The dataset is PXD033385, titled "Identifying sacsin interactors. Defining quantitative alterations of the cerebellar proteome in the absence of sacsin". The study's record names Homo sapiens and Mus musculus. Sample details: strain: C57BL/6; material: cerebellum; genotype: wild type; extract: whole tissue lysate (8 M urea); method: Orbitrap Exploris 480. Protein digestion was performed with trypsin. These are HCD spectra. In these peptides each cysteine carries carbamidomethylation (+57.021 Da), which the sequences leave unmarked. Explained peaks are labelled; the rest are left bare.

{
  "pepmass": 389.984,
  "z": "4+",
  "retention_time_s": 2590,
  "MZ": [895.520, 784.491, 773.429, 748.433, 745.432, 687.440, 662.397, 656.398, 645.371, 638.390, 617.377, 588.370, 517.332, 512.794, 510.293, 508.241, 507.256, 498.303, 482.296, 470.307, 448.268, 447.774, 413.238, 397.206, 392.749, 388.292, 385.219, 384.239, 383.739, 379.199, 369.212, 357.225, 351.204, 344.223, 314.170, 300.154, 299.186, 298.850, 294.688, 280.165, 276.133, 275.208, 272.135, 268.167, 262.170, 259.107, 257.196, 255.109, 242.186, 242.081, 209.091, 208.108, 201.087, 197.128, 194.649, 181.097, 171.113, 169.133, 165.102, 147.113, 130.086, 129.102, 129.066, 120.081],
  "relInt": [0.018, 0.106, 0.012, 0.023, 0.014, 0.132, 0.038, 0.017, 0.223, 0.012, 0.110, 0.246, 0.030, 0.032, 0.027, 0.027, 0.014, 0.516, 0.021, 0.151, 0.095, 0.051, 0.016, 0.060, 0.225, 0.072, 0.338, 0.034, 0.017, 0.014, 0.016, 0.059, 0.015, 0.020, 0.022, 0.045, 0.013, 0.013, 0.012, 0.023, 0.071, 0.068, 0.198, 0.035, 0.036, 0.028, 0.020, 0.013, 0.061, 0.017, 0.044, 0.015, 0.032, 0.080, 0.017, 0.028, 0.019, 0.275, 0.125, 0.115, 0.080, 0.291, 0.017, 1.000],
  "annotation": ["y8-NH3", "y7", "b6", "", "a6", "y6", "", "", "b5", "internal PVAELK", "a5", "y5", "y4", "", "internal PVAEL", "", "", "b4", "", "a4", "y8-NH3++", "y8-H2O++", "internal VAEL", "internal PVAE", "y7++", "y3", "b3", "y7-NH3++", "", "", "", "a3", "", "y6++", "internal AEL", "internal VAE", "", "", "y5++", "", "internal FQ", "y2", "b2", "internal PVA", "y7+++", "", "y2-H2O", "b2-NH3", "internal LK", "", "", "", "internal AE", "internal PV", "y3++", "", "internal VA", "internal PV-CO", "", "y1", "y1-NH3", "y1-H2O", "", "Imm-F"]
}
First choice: RDLLFQPVAELKK, confident
Modified residues: none
Molecular formula: C72H121N19O19
Explained intensity: 90%
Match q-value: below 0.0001
Protein: ATP-dependent 6-phosphofructokinase, platelet type (Pfkp, Q9WUA3)
Position in protein: 724-736
Species: Mus musculus